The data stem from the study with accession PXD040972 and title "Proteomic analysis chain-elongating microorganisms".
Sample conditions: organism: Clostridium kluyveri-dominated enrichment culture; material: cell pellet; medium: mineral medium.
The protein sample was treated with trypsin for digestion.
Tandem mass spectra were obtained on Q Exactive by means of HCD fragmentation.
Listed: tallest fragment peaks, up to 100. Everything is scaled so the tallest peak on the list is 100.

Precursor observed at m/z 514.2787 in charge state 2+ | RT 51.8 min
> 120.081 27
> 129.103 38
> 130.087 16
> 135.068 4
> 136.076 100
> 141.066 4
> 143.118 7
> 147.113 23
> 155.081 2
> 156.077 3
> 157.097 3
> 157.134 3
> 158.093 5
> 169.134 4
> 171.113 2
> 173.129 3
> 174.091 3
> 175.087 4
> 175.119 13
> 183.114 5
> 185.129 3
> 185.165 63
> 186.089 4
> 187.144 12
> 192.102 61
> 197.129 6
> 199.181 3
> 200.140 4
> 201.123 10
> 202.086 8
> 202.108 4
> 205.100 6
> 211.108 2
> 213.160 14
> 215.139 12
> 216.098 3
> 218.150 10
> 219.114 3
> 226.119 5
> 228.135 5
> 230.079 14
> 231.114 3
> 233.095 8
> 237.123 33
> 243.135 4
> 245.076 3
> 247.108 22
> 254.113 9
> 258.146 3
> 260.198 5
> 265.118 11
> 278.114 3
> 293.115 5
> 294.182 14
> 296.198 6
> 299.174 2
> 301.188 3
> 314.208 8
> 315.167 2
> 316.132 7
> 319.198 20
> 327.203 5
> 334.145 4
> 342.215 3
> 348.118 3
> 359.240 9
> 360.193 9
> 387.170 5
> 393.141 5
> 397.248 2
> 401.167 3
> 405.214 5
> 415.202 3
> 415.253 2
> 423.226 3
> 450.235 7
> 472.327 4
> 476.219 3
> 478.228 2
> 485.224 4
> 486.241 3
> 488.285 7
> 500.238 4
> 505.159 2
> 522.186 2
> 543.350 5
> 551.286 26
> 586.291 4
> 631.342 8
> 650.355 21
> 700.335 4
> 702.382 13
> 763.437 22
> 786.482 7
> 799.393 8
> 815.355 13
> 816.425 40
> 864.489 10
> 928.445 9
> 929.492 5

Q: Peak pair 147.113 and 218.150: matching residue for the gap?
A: That is a gap of 71.037, so it matches alanine (A) (residue mass 71.037).

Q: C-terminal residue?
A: Lysine, K.

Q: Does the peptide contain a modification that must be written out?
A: Modifications to report: none.

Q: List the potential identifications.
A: YTLVTMTAK (secure, 99%)

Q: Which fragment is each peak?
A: 129.103 = y1-H2O; 130.087 = y1-NH3; 136.076 = Y immonium; 147.113 = y1; 200.140 = y2-H2O; 201.123 = y2-NH3; 218.150 = y2; 237.123 = a2; 247.108 = b2-H2O; 265.118 = b2; 296.198 = int TLV-H2O; 301.188 = y3-H2O; 314.208 = int TLV; 316.132 = int TMT-H2O; 319.198 = y3; 334.145 = int TMT; 360.193 = b3-H2O; 415.253 = int TLVT; 450.235 = y4; 551.286 = y5; 650.355 = y6; 763.437 = y7; 864.489 = y8

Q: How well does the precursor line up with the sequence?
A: By calculation the m/z is 514.2783, which means an error of +0.9 ppm.

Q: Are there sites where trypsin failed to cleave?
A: Missed cleavages: none.

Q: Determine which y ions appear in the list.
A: y1, y2, y3, y4, y5, y6, y7 and y8.